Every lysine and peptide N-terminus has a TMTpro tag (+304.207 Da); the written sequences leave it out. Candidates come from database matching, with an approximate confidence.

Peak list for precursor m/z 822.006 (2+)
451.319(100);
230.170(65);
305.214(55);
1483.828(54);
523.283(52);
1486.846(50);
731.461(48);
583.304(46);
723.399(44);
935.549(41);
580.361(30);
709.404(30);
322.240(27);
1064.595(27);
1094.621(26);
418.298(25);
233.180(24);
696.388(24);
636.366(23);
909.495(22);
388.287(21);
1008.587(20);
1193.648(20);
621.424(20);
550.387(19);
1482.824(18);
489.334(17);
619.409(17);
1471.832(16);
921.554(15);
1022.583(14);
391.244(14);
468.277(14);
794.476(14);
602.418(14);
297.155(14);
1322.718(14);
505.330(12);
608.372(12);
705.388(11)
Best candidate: YDLVNLAVK
How sure: very high
Could also be: none close
Modifications: only the fixed ones | Chemical formula: C64[13C]14H129N13[15N]4O20 | Theoretical neutral mass: 1641.9951 Da | Explained intensity: 28% | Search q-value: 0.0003 | Order not shown by the fragments: V4-N5
What each peak is: {"y1": 451.319, "y2": 550.387, "y3": 621.424, "b1": 468.277, "b2": 583.304, "b3": 696.388, "b5": 909.495, "b6": 1022.583, "cleaved tag": 305.214}

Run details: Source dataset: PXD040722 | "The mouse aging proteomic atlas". The sample was sourced from Mus musculus. Experimental condition: strain: C57BL/6J; genotype: wild type; mixed in run: ages 6, 15, 24 and 30 months. Digestion was done with trypsin. The peptides were measured on Orbitrap Fusion Lumos.